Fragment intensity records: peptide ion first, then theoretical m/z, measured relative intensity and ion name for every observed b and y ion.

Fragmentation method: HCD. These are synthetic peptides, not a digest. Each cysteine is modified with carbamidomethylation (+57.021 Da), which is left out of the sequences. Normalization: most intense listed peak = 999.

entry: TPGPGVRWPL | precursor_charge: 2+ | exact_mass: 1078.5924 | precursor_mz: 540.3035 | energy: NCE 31
| m/z | Abund | ion |
| ----- | ----- | ----- |
| 132.102 | 119 | y1 |
| 199.108 | 176 | b2 |
| 229.155 | 182 | y2 |
| 256.129 | 81 | b3 |
| 412.742 | 614 | y7^2+ |
| 441.253 | 145 | y8^2+ |
| 489.780 | 845 | y9^2+ |
| 571.335 | 123 | y4 |
| 670.404 | 108 | y5 |
| 727.425 | 270 | y6 |
| 824.478 | 508 | y7 |
| 851.452 | 75 | b8 |
| 881.499 | 999 | y8 |
END

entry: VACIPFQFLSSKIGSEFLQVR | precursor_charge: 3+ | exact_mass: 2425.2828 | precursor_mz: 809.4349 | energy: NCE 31
| m/z | Abund | ion |
| ----- | ----- | ----- |
| 171.113 | 109 | b2 |
| 175.119 | 55 | y1 |
| 274.187 | 13 | y2 |
| 331.143 | 560 | b3 |
| 402.246 | 40 | y3 |
| 444.228 | 38 | b4 |
| 515.330 | 11 | y4 |
| 662.398 | 55 | y5 |
| 675.872 | 14 | y12^2+ |
| 732.414 | 43 | y13^2+ |
| 791.441 | 19 | y6 |
| 805.949 | 77 | y14^2+ |
| 869.978 | 93 | y15^2+ |
| 878.473 | 60 | y7 |
| 935.495 | 338 | y8 |
| 943.512 | 108 | y16^2+ |
| 992.039 | 999 | y17^2+ |
| 1048.579 | 378 | y9 |
| 1048.581 | 378 | y18^2+ |
| 1128.596 | 81 | y19^2+ |
| 1164.115 | 18 | y20^2+ |
| 1176.674 | 76 | y10 |
| 1263.706 | 101 | y11 |
| 1350.738 | 191 | y12 |
| 1463.822 | 70 | y13 |
| 1610.890 | 42 | y14 |
END

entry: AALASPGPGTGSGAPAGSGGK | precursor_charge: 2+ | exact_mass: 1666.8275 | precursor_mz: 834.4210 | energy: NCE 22
| m/z | Abund | ion |
| ----- | ----- | ----- |
| 143.081 | 4 | b2 |
| 147.113 | 3 | y1 |
| 204.134 | 7 | y2 |
| 256.166 | 87 | b3 |
| 261.156 | 25 | y3 |
| 327.203 | 98 | b4 |
| 348.188 | 13 | y4 |
| 405.209 | 34 | y5 |
| 414.235 | 238 | b5 |
| 476.246 | 7 | y6 |
| 511.287 | 25 | b6 |
| 550.770 | 19 | y14^2+ |
| 568.309 | 44 | b7 |
| 573.299 | 151 | y7 |
| 579.281 | 11 | y15^2+ |
| 627.807 | 999 | y16^2+ |
| 644.336 | 12 | y8 |
| 665.362 | 5 | b8 |
| 671.323 | 315 | y17^2+ |
| 701.358 | 26 | y9 |
| 706.842 | 75 | y18^2+ |
| 722.383 | 7 | b9 |
| 763.384 | 73 | y19^2+ |
| 788.390 | 18 | y10 |
| 798.902 | 6 | y20^2+ |
| 823.431 | 33 | b10 |
| 845.411 | 61 | y11 |
| 880.452 | 9 | b11 |
| 946.459 | 14 | y12 |
| 967.484 | 10 | b12 |
| 1095.543 | 53 | b14 |
| 1100.533 | 72 | y14 |
| 1157.555 | 41 | y15 |
| 1254.607 | 427 | y16 |
| 1263.633 | 8 | b16 |
| 1341.639 | 85 | y17 |
| 1407.686 | 5 | b18 |
| 1412.676 | 11 | y18 |
END